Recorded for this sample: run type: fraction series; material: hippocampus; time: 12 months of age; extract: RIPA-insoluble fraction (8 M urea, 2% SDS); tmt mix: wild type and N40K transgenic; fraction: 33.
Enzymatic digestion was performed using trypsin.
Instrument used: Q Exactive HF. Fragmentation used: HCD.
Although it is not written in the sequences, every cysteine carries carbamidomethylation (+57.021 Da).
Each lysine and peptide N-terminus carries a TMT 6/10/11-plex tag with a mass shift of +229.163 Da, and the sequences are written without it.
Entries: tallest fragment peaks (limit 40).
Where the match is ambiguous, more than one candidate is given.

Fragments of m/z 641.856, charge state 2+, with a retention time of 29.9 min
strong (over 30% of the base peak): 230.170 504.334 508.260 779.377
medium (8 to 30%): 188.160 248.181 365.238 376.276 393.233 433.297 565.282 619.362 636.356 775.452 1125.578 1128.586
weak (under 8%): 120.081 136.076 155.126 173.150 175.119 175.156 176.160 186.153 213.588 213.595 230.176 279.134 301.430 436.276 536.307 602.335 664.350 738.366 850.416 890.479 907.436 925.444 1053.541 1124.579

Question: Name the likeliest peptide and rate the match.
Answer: YDGVDAGK - 99%

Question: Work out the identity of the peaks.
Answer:
* 376.276 = y1
* 433.297 = y2
* 504.334 = y3
* 619.362 = y4
* 775.452 = y6
* 890.479 = y7
* 393.233 = b1
* 508.260 = b2
* 565.282 = b3
* 664.350 = b4
* 779.377 = b5
* 850.416 = b6
* 907.436 = b7
* 602.335 = y4-NH3
* 365.238 = a1
* 636.356 = a4
* 136.076 = immonium Y
* 230.170 = whole tag